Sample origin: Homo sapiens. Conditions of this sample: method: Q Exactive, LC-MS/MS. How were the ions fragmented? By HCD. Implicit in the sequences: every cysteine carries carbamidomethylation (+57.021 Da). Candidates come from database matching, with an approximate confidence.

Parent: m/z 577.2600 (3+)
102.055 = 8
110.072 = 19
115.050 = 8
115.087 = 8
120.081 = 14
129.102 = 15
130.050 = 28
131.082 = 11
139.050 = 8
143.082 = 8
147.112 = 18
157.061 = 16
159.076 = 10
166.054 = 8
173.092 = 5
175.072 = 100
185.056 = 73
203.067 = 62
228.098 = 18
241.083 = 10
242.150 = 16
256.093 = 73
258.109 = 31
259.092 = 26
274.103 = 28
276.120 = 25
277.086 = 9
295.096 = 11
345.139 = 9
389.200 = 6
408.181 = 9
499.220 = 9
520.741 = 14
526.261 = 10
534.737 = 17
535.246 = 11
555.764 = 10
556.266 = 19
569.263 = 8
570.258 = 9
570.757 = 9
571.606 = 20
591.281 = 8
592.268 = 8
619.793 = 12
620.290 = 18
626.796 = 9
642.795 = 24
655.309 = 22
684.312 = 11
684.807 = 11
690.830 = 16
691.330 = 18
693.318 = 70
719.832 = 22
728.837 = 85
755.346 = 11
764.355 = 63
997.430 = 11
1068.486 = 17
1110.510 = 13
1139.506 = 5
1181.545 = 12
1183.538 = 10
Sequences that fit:
  DSAATTDEERQHLQE	0.99
Chemical formula: C68H108N22O31; Precursor error: +1.8 ppm; Bond coverage: 8 of 14; Organism: Homo sapiens; Measured neutral mass: 1728.758 Da; Residues the ladder does not order: D1-S2, D7-Q11, Q14-E15
Fragment annotation: y2 (276.120), y3 (389.200), y4 (526.261), y9 (1183.538), y9^2 (592.268), y10^2 (642.795), y11^2 (693.318), y12^2 (728.837), y13^2 (764.355), b2 (203.067), b3 (274.103), b4 (345.139), y1-18 (130.050), y2-18 (258.109), y2-17 (259.092), y11-18^2 (684.312), y11-17^2 (684.807), y12-18^2 (719.832), y13-18^2 (755.346), b2-18 (185.056), b3-18 (256.093), a2 (175.072), internal-AA-28 (115.087), internal-SA-28 (131.082), internal-AA (143.082), internal-SA (159.076), internal-AT (173.092), internal-LQ (242.150), Imm-E (102.055), Imm-H (110.072)